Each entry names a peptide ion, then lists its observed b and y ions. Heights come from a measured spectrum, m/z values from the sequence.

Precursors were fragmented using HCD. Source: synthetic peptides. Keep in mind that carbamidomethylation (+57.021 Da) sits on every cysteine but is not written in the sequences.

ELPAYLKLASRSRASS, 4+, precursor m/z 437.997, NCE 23
```text
106.050  1.2 (y1)
243.134  1.5 (b2)
312.174  0.5 (y9(3+))
354.872  0.3 (y10(3+))
392.567  0.8 (y11(3+))
411.215  1.1 (y8(2+))
446.921  3.3 (y12(3+))
467.757  2.0 (y9(2+))
470.600  9.9 (y13(3+))
502.951  100.0 (y14(3+))
531.804  1.4 (y10(2+))
540.646  2.3 (y15(3+))
588.346  1.7 (y11(2+))
663.353  0.3 (y6)
669.878  3.4 (y12(2+))
705.397  2.3 (y13(2+))
```

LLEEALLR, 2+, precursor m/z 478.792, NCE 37
```text
175.119  32.1 (y1)
227.175  20.7 (b2)
236.666  0.3 (y4(2+))
288.203  11.7 (y2)
356.218  1.4 (b3)
401.287  9.8 (y3)
472.324  36.0 (y4)
485.261  0.4 (b4)
556.298  1.7 (b5)
601.367  40.7 (y5)
669.382  0.2 (b6)
730.409  100.0 (y6)
843.493  25.1 (y7)
```

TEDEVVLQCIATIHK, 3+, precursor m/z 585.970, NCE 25
```text
147.113  4.5 (y1)
231.098  31.4 (b2)
284.172  6.2 (y2)
346.124  6.1 (b3)
397.256  1.0 (y3)
421.731  4.2 (y7(2+))
475.167  5.8 (b4)
485.761  5.5 (y8(2+))
498.303  6.6 (y4)
542.303  12.9 (y9(2+))
569.341  14.5 (y5)
574.235  6.6 (b5)
591.837  20.5 (y10(2+))
641.371  15.2 (y11(2+))
673.304  9.6 (b6)
682.425  9.1 (y6)
705.892  11.4 (y12(2+))
763.406  100.0 (y13(2+))
786.388  2.7 (b7)
827.927  12.6 (y14(2+))
842.455  18.7 (y7)
914.447  1.4 (b8)
970.514  12.7 (y8)
1074.477  1.3 (b9)
1083.598  10.0 (y9)
1182.666  4.3 (y10)
```

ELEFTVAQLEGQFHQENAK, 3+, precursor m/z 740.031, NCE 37
```text
147.113  50.9 (y1)
218.150  24.2 (y2)
243.134  100.0 (b2)
332.193  21.3 (y3)
372.177  18.4 (b3)
461.235  29.8 (y4)
501.244  15.2 (y8(2+))
529.754  15.3 (y9(2+))
589.294  42.4 (y5)
594.276  20.4 (y10(2+))
650.818  31.9 (y11(2+))
726.353  68.5 (y6)
750.365  29.1 (y13(2+))
873.421  37.3 (y7)
1001.480  14.0 (y8)
1058.501  74.8 (y9)
1187.544  71.5 (y10)
1300.628  58.2 (y11)
```

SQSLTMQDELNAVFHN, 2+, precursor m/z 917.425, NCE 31
```text
216.098  100.0 (b2)
270.120  58.7 (y2)
303.130  58.1 (b3)
416.214  5.8 (b4)
417.188  61.5 (y3)
516.257  30.0 (y4)
517.262  10.3 (b5)
587.294  28.3 (y5)
648.302  3.6 (b6)
701.337  33.0 (y6)
814.421  22.2 (y7)
891.388  2.7 (b8)
943.463  23.7 (y8)
1058.490  48.0 (y9)
1186.549  31.4 (y10)
1317.589  53.4 (y11)
1318.594  1.6 (b12)
1418.637  62.7 (y12)
1531.721  10.6 (y13)
1618.753  21.1 (y14)
```

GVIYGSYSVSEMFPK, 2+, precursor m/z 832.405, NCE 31
```text
147.113  34.7 (y1)
157.097  8.7 (b2)
244.166  53.6 (y2)
270.181  59.1 (b3)
391.234  27.7 (y3)
697.818  9.8 (y12(2+))
738.349  17.2 (y6)
837.417  12.5 (y7)
924.450  46.0 (y8)
1087.513  30.6 (y9)
1174.545  40.4 (y10)
1231.566  100.0 (y11)
1394.630  59.9 (y12)
```

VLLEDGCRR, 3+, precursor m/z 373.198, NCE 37
```text
166.114  1.0 (y2(2+))
175.119  34.1 (y1)
213.160  7.2 (b2)
246.129  1.6 (y3(2+))
274.640  100.0 (y4(2+))
331.220  1.3 (y2)
332.153  14.7 (y5(2+))
396.674  10.9 (y6(2+))
453.217  32.0 (y7(2+))
509.759  10.5 (y8(2+))
548.272  3.9 (y4)
663.299  1.7 (y5)
792.342  1.4 (y6)
```